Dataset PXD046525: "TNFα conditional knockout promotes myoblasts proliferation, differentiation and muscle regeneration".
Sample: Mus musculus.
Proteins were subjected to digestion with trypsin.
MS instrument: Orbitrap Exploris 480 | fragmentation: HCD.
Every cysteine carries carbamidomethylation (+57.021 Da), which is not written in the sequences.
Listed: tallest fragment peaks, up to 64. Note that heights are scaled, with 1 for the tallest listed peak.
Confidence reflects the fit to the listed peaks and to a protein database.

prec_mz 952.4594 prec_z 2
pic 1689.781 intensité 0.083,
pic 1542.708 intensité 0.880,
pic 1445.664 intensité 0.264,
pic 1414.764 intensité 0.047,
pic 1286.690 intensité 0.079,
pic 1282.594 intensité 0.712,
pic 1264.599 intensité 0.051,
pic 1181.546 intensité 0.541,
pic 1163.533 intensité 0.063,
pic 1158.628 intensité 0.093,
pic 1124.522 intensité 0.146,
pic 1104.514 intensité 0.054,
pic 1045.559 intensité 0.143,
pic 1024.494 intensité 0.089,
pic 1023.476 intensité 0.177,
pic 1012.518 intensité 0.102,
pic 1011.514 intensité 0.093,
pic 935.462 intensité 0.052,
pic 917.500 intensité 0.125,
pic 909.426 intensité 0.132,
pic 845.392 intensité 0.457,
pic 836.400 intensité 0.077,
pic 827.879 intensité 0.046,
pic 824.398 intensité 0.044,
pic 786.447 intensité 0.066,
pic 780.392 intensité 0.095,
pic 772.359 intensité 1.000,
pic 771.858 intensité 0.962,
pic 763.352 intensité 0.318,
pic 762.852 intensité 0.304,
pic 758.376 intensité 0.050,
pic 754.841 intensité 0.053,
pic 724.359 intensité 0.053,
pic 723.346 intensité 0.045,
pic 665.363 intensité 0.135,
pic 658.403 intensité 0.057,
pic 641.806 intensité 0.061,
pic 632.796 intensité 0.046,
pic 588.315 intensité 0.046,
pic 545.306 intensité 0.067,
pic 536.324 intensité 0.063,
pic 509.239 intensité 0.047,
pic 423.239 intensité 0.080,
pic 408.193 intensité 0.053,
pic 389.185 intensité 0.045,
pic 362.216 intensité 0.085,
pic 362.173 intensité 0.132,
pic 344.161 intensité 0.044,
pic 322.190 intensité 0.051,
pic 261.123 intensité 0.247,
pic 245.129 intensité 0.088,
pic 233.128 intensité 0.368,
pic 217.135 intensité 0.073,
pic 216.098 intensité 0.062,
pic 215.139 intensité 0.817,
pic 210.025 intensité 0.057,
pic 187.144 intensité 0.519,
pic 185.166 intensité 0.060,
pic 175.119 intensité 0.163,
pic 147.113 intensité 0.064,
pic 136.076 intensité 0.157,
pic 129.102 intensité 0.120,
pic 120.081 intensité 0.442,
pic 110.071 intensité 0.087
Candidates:
* TLFPYTGTNEDELTFR (99%)
PTMs: none
Chemical formula: C86H126N20O29
Monoisotopic mass: 1902.9000 Da
Error: +2.3 ppm
Bonds covered: 14 of 15
Peaks accounted for: [(175.119, "y1"), (322.190, "y2"), (423.239, "y3"), (536.324, "y4"), (665.363, "y5"), (909.426, "y7"), (1023.476, "y8"), (1181.546, "y10"), (1282.594, "y11"), (641.806, "y11++"), (1445.664, "y12"), (1542.708, "y13"), (771.858, "y13++"), (1689.781, "y14"), (845.392, "y14++"), (215.139, "b2"), (780.392, "b7"), (1124.522, "b10"), (1163.533, "y10-H2O"), (632.796, "y11-H2O++"), (762.852, "y13-H2O++"), (187.144, "a2"), (217.135, "int FP-CO"), (233.128, "int PY-CO"), (245.129, "int FP"), (261.123, "int PY"), (344.161, "int PYT-H2O"), (362.173, "int PYT"), (408.193, "int FPY"), (509.239, "int FPYT"), (120.081, "immonium F"), (136.076, "immonium Y"), (763.352, "y13-H2O++ isotope"), (772.359, "y13++ isotope")]
Apparently also in the isolation window: SAGGQLNSSGPSASQLQQLQMQLQLER [z=3] - b3 216.098, y4 545.306, y6 786.447, y9 1158.628, y10 1286.690